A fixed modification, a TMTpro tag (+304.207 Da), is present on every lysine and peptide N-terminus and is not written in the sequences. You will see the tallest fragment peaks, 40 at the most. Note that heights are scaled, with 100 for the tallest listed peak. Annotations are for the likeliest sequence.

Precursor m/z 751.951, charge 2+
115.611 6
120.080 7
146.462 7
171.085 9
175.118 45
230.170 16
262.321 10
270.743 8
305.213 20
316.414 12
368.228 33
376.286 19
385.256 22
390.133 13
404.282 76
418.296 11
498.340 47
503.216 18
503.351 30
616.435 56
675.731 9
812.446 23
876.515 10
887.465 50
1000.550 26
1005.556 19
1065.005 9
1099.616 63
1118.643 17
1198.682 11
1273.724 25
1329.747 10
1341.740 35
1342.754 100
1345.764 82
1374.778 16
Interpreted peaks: 175.12 y1, 385.26 y3, 498.34 y4, 887.47 y7, 1000.55 y8, 1099.62 y9, 404.28 b1, 503.35 b2, 616.44 b3, 876.52 b5, 1005.56 b6, 1118.64 b7, 368.23 y3-NH3, 376.29 a1, 390.13 internal P(ox)M(ox)E, 503.22 internal LP(ox)M(ox)E, 305.21 whole tag
Putative peptide: VVLP(ox)M(ox)ELPIR (confidence 0.90)
Monoisotopic mass: 1501.8863 Da
Matched intensity: 58%
Bond coverage: 7 of 9
Observed mass: 1501.887 Da
Residues whose order the peaks leave open: P4-M5, P8-I9

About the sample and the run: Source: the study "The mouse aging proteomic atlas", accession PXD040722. Sample source (organism): Mus musculus. enzyme=trypsin. Measurements were performed with Orbitrap Fusion Lumos as the instrument.